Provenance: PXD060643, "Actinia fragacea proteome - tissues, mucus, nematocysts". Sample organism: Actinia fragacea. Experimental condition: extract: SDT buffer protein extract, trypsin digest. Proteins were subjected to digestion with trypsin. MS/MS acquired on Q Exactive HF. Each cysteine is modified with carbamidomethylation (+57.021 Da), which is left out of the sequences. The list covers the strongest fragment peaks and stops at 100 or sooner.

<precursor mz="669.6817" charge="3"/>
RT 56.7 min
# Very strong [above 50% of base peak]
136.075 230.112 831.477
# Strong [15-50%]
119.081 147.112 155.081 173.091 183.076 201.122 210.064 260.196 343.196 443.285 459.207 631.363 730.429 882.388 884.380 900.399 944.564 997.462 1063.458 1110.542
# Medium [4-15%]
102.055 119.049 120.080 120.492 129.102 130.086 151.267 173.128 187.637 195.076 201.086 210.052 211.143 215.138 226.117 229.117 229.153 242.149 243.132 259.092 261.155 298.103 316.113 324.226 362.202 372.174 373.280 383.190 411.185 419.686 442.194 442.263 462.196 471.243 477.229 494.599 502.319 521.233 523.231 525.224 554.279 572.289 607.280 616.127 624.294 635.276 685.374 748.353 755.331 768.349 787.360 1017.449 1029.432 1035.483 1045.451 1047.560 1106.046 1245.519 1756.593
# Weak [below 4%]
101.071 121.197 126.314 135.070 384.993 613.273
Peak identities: 136.075 is immonium Y, 831.477 is y(7), 882.388 is b(8)-18, 631.363 is y(5), 730.429 is y(6), 944.564 is y(8), 459.207 is int(TVEE), 201.122 is int(TV), 900.399 is b(8), 173.091 is a(2), 147.112 is y(1), 260.196 is y(2), 183.076 is b(2)-18, 1063.458 is b(9), 1045.451 is b(9)-18, 129.102 is y(1)-18, 373.280 is y(3), 298.103 is b(3)-18, 130.086 is y(1)-17, 502.319 is y(4), 173.128 is int(TV-28), 201.086 is b(2), 372.174 is int(EEI), 102.055 is a(1), 215.138 is int(LT), 259.092 is int(EE), 229.117 is int(DL), 411.185 is b(4)-18, 523.231 is b(9)-18^2, 471.243 is int(VEEI), 521.233 is int(KDNY), 768.349 is b(7)-18, 243.132 is int(EI), 442.194 is b(8)-17^2, 316.113 is b(3), 525.224 is b(5)-18
First choice: EADLNKDNYLTVEEIIK (99%)
Mods: none | Monoisotopic mass: 2006.0208 Da | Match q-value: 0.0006 | Protein match: Reticulocalbin-3 (LOC116295890, A0A6P8HTJ0) | Protein positions: 279-295 | Residues whose order the peaks leave open: E1-A2, L4-N8
Probable co-eluting peptide: TQILEMFDTNK [z=2] - 230.112 is b(2), 261.155 is y(2), 343.196 is b(3), 362.202 is y(3), 477.229 is y(4), 624.294 is y(5), 755.331 is y(6), 884.380 is y(7), 997.462 is y(8), 1110.542 is y(9)